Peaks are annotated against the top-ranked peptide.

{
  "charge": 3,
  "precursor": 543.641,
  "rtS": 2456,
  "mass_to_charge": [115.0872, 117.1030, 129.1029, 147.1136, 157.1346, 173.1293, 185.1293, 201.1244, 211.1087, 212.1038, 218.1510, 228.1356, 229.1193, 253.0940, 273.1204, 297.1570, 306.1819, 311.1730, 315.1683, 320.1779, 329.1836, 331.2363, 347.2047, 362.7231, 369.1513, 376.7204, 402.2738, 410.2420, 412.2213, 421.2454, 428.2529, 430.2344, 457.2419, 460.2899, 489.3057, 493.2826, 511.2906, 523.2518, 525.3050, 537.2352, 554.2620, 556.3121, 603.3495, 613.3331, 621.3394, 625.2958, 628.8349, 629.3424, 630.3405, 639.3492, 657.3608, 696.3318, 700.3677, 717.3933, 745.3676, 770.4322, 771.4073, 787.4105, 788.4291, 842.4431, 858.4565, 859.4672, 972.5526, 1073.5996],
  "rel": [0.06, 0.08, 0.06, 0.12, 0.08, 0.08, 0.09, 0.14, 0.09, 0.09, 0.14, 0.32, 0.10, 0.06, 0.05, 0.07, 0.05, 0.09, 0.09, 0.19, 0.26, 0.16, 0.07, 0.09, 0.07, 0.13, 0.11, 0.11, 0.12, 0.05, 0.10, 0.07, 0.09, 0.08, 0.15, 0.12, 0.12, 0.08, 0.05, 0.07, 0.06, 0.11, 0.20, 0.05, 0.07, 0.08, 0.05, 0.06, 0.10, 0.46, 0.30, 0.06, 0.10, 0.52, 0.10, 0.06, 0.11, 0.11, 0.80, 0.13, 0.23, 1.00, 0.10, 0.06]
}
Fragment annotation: {"147.1136": "y1", "218.1510": "y2", "331.2363": "y3", "402.2738": "y4", "489.3057": "y5", "603.3495": "y6", "717.3933": "y7", "788.4291": "y8", "859.4672": "y9", "430.2344": "y9²⁺", "972.5526": "y10", "1073.5996": "y11", "228.1356": "b2", "315.1683": "b3", "428.2529": "b4", "556.3121": "b5", "657.3608": "b6", "129.1029": "y1-H2O", "201.1244": "y2-NH3", "700.3677": "y7-NH3", "771.4073": "y8-NH3", "842.4431": "y9-NH3", "211.1087": "b2-NH3", "297.1570": "b3-H2O", "410.2420": "b4-H2O", "639.3492": "b6-H2O", "157.1346": "internal-LA-CO", "185.1293": "internal-LA", "273.1204": "internal-NSA", "311.1730": "internal-QSL-H2O", "329.1836": "internal-QSL", "457.2419": "internal-QSLQ"}
Candidate: VQSLQTLAANNSALAK [high]
Modifications: none
Calculated mass: 1627.8893 Da
Protein match: Collectin-12 (COLEC12, Q5KU26)
Position in protein: 262-277
Organism: Homo sapiens
Observed mass: 1627.901 Da
Order not shown by the fragments: V1-Q2

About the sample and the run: The sample is from Homo sapiens. Digestion protease: trypsin. Dissociation method: HCD.